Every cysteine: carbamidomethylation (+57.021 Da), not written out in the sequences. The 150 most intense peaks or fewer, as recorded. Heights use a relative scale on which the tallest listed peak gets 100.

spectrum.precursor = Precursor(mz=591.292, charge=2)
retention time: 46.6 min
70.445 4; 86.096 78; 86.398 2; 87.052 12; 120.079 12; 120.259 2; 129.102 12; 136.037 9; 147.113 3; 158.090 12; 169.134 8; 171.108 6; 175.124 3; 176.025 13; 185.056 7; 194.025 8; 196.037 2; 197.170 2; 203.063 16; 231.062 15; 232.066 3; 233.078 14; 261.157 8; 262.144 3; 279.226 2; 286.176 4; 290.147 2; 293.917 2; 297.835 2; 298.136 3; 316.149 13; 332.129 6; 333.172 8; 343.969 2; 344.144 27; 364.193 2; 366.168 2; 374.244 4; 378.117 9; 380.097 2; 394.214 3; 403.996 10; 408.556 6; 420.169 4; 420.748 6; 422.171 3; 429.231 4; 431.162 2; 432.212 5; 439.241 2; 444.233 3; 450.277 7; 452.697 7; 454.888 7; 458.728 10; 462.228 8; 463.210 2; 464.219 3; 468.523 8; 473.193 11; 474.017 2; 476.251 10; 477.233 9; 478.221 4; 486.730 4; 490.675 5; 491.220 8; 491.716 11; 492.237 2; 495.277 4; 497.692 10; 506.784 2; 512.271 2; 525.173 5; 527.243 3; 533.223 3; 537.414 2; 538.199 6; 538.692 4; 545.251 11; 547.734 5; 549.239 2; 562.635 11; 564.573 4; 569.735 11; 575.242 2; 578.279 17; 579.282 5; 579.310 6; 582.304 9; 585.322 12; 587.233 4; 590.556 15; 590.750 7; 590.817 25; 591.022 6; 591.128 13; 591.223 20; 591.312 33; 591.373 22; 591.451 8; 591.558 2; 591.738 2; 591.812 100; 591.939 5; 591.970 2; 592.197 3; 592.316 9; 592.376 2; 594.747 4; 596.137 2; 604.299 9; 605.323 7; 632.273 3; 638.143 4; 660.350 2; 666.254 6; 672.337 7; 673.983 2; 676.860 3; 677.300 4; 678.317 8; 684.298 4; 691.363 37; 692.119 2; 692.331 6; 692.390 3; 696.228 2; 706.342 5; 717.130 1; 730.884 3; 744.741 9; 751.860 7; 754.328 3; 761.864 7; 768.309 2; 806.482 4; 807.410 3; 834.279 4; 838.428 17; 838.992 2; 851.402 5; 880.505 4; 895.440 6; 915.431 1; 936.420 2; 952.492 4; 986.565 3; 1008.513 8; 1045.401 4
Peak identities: 147.11 is y1, 262.14 is y2, 333.17 is y3, 477.23 is y5, 578.28 is y6, 691.36 is y7, 838.43 is y8, 231.06 is b2, 344.14 is b3, 491.22 is b4, 604.30 is b5, 129.10 is y1-H2O, 203.06 is a2, 316.15 is a3, 374.24 is internal LFL, 86.10 is imm. L/I, 120.08 is imm. F, 232.07 is b2 13C, 579.28 is y6 13C
Best match: DDLFLTGSADK (confidence 0.99)
Modifications: none | Matched intensity: 26% | Bonds covered: 8 of 10 | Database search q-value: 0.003 | Neutral mass: 1180.569 Da | Termini: one end was not made by the enzyme | Order taken from the database: G7-S8

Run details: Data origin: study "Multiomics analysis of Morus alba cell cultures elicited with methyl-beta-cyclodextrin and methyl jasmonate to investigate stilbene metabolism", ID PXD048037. Derived from Morus alba. Recorded for this sample: material: suspension culture cells; extract: total protein, phenol extraction, tryptic digest; time: 24 h. The protease used was trypsin. How were the spectra acquired? On 6550 iFunnel Q-TOF LC/MS, using CID.